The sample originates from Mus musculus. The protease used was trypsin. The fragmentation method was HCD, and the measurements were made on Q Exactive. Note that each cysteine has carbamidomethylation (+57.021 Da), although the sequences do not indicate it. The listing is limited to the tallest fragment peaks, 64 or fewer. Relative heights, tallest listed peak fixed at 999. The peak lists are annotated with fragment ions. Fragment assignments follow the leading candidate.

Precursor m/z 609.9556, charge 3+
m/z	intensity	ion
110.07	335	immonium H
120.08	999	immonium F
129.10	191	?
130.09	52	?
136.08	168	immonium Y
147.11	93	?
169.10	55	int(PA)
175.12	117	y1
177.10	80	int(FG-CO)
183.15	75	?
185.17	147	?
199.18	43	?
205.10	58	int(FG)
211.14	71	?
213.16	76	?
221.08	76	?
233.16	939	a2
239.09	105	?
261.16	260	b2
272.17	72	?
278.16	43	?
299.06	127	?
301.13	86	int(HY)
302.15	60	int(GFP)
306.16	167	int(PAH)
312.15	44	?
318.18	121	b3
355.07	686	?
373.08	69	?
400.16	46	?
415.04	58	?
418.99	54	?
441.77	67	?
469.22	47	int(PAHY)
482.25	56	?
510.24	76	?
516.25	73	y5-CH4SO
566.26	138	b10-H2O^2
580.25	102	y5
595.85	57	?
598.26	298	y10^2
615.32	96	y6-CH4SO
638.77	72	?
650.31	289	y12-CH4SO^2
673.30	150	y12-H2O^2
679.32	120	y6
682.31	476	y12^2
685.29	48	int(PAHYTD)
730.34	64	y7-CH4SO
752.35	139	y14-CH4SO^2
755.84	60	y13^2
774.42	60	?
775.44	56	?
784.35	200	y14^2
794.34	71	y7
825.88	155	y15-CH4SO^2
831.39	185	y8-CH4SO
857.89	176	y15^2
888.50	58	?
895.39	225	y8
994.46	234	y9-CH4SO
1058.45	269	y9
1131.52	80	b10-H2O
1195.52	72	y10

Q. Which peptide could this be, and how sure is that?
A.
* IFGFPAHYTDVSNM[Oxidation]GR	almost certain